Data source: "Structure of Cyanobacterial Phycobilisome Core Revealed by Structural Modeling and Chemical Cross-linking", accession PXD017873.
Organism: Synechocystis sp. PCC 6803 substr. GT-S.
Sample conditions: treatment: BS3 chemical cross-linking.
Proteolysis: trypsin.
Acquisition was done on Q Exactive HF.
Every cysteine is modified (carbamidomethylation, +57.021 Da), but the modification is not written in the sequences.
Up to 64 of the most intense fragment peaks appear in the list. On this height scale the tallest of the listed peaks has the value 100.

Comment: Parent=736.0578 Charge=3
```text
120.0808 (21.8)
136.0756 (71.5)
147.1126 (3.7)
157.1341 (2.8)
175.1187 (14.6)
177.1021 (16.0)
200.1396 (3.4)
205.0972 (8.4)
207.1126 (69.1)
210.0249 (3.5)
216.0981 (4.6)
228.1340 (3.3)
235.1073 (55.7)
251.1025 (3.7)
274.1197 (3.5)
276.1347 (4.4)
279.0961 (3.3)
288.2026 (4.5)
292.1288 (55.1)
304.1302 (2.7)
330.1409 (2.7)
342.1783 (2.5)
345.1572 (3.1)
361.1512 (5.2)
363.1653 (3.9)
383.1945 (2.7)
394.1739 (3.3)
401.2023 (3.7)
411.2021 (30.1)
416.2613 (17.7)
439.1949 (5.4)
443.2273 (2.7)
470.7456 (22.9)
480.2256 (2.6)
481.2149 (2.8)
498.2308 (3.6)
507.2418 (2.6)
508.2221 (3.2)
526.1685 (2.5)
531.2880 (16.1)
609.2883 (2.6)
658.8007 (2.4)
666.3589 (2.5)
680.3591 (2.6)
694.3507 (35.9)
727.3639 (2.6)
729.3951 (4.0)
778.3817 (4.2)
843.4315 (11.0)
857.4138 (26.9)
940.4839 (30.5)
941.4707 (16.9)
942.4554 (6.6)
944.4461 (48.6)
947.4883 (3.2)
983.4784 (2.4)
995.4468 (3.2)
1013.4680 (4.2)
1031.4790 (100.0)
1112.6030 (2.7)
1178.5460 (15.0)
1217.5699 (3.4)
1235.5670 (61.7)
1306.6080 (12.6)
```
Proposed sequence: SQNIQVGVGGVNLPPVTDQQR (confidence 90%)
Chemical formula: C93H156N30O32
Matched intensity: 10%
Source protein: Cation or drug efflux system protein (slr0369, Q55584)
Residues: 219-239
Taxon: Synechocystis sp.
Precursor neutral mass: 2205.152 Da
Stretches of unproven order: S1-Q2, Q5-G10, V11-L13, P15-Q20
Assignments:
```text
120.0808 (21.8) <none>
136.0756 (71.5) <none>
147.1126 (3.7) <none>
157.1341 (2.8) <none>
175.1187 (14.6) <y(1)>
177.1021 (16.0) <none>
200.1396 (3.4) <none>
205.0972 (8.4) <none>
207.1126 (69.1) <none>
210.0249 (3.5) <none>
216.0981 (4.6) <b(2)>
228.1340 (3.3) <none>
235.1073 (55.7) <none>
251.1025 (3.7) <none>
274.1197 (3.5) <none>
276.1347 (4.4) <none>
279.0961 (3.3) <none>
288.2026 (4.5) <none>
292.1288 (55.1) <none>
304.1302 (2.7) <none>
330.1409 (2.7) <b(3)>
342.1783 (2.5) <none>
345.1572 (3.1) <none>
361.1512 (5.2) <none>
363.1653 (3.9) <none>
383.1945 (2.7) <none>
394.1739 (3.3) <none>
401.2023 (3.7) <none>
411.2021 (30.1) <none>
416.2613 (17.7) <none>
439.1949 (5.4) <none>
443.2273 (2.7) <b(4)>
470.7456 (22.9) <y(8)++>
480.2256 (2.6) <none>
481.2149 (2.8) <none>
498.2308 (3.6) <none>
507.2418 (2.6) <none>
508.2221 (3.2) <none>
526.1685 (2.5) <none>
531.2880 (16.1) <none>
609.2883 (2.6) <none>
658.8007 (2.4) <none>
666.3589 (2.5) <none>
680.3591 (2.6) <none>
694.3507 (35.9) <none>
727.3639 (2.6) <none>
729.3951 (4.0) <none>
778.3817 (4.2) <none>
843.4315 (11.0) <y(7)>
857.4138 (26.9) <none>
940.4839 (30.5) <b(10)>
941.4707 (16.9) <none>
942.4554 (6.6) <none>
944.4461 (48.6) <none>
947.4883 (3.2) <none>
983.4784 (2.4) <none>
995.4468 (3.2) <none>
1013.4680 (4.2) <none>
1031.4790 (100.0) <none>
1112.6030 (2.7) <none>
1178.5460 (15.0) <none>
1217.5699 (3.4) <none>
1235.5670 (61.7) <none>
1306.6080 (12.6) <none>
```